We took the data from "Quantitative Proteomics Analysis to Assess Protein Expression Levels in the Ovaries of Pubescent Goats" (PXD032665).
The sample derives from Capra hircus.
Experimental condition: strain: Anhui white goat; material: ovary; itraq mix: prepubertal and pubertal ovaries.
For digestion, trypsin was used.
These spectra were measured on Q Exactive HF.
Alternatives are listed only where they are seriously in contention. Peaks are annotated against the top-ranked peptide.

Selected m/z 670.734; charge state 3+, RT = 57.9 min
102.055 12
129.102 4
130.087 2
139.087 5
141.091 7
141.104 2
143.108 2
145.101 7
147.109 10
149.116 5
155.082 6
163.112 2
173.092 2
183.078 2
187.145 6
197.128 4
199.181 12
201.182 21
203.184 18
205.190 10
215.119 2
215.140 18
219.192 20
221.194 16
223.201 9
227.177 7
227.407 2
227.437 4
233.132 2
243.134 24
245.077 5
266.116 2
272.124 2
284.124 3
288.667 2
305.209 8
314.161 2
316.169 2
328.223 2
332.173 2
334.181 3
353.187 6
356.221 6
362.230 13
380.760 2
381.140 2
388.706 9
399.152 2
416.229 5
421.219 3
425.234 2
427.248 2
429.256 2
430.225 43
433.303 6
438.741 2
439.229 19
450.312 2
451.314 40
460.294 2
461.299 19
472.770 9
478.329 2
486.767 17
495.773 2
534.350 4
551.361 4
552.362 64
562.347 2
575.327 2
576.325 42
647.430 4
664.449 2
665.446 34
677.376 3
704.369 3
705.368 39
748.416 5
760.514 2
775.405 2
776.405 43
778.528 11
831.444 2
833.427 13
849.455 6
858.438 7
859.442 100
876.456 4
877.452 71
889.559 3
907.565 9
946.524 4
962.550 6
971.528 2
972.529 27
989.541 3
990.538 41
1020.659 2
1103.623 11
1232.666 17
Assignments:
451.31 y1 +K(itraq8)
552.36 y2 +T
665.45 y3 +L
778.53 y4 +I
907.57 y5 +E
1020.66 y6 +I
362.23 b1 +(itraq8)-G
461.30 b2 +V
576.33 b3 +D
705.37 b4 +E
776.41 b5 +A
877.45 b6 +T
990.54 b7 +I
1103.62 b8 +I
1232.67 b9 +E
534.35 y2-H2O
647.43 y3-H2O
760.51 y4-H2O
380.76 y4-H2O^2
889.56 y5-H2O
859.44 b6-H2O
972.53 b7-H2O
433.30 a2
677.38 a4
849.46 a6
155.08 internal-AT-H2O
173.09 internal-AT
187.15 internal-TI-CO
197.13 internal-TI-H2O
215.14 internal-TI
243.13 internal-IE
245.08 internal-DE
328.22 internal-TII
102.06 E immonium
305.21 tag ion
Proposed peptides:
  (itraq8)-GVDEATIIEILTK(itraq8) | 99%
PTMs: an iTRAQ 8-plex tag on the N-terminus and an iTRAQ 8-plex tag on K13
Intensity explained: 65%